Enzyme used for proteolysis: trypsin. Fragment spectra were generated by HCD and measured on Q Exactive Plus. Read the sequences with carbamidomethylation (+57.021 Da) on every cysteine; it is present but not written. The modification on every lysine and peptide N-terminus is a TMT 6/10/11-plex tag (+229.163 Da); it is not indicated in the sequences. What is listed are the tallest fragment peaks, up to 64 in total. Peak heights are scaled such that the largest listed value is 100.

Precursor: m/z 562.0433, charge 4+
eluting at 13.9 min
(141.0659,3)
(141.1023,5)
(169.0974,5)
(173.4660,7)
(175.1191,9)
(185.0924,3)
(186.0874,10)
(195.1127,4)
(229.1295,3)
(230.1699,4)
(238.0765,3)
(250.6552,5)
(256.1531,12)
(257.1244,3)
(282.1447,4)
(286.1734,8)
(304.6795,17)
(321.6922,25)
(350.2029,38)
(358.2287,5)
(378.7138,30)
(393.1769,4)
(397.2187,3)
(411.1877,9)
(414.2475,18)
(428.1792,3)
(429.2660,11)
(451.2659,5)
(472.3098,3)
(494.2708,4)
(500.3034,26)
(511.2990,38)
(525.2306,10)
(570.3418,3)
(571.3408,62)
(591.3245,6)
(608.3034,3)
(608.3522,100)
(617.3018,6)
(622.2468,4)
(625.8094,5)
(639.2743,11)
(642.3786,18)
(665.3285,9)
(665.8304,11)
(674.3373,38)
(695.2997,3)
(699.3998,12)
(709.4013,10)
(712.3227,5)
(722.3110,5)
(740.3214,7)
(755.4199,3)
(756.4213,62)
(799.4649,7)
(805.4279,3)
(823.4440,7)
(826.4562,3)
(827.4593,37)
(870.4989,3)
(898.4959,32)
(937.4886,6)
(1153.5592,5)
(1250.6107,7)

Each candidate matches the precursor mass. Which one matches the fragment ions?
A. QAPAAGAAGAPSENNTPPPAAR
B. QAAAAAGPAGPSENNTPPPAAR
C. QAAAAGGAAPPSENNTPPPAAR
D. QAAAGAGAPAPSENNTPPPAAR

C: QAAAAGGAAPPSENNTPPPAAR.

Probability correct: 99%
Fragment annotation: 141.1023 internal AP-CO | 169.0974 internal AP | 175.1191 y1 | 185.0924 internal PS | 186.0874 internal AGG | 195.1127 internal PP | 229.1295 y2-NH3 | 230.1699 whole tag | 256.1531 y5(2+) | 257.1244 internal AAGG | 282.1447 internal PPS | 304.6795 y6(2+) | 358.2287 b1 | 397.2187 y4-NH3 | 411.1877 internal PPSE | 414.2475 y4 | 428.1792 internal PSEN | 429.2660 b2 | 472.3098 a3 | 494.2708 y5-NH3 | 500.3034 b3 | 511.2990 y5 | 525.2306 internal PPSEN | 571.3408 b4 | 591.3245 y6-NH3 | 608.3522 y6 | 617.3018 y12-NH3(2+) | 625.8094 y12(2+) | 639.2743 internal PPSENN | 642.3786 b5 | 665.3285 y13-H2O(2+) | 665.8304 y13-NH3(2+) | 674.3373 y13(2+) | 699.3998 b6 | 709.4013 y7 | 756.4213 b7 | 799.4649 a8 | 805.4279 y8-H2O | 823.4440 y8 | 827.4593 b8 | 870.4989 a9 | 898.4959 b9 | 937.4886 y9 | 1153.5592 y11 | 1250.6107 y12